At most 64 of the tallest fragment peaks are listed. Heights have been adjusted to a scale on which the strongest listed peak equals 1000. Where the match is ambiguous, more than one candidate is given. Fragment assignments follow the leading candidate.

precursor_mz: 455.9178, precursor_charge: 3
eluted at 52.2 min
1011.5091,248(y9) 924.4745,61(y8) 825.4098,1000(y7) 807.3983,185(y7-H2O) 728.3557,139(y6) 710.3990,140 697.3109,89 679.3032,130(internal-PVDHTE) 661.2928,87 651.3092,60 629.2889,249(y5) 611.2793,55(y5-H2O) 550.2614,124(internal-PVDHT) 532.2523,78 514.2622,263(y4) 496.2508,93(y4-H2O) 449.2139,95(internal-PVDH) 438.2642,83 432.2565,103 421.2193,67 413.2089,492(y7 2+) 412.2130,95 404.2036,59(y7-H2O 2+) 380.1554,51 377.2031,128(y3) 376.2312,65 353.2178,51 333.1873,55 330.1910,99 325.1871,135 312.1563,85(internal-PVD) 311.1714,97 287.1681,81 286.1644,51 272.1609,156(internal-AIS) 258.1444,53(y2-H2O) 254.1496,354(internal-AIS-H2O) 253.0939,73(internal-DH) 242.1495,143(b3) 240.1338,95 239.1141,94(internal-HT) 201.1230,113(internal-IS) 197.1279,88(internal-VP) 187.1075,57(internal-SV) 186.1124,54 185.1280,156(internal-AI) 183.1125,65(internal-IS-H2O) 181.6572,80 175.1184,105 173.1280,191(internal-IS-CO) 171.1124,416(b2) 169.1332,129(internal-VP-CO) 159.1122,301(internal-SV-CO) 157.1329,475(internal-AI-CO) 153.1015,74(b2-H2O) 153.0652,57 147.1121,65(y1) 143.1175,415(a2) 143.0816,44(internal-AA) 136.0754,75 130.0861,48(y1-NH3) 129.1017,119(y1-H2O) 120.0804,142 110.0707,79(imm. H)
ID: VAAISVPVDHTEK, probability 0.99
Calculated mass: 1364.7300 Da
Error: +1.2 ppm
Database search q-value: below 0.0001

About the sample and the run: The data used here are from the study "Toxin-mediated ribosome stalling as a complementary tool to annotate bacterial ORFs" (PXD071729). Sample species: Mycobacterium tuberculosis H37Rv. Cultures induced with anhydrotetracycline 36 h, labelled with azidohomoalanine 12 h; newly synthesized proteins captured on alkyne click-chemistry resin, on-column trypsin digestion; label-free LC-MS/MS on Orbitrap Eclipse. Proteolysis was carried out with trypsin. The mass spectrometer used for acquisition was Orbitrap Eclipse.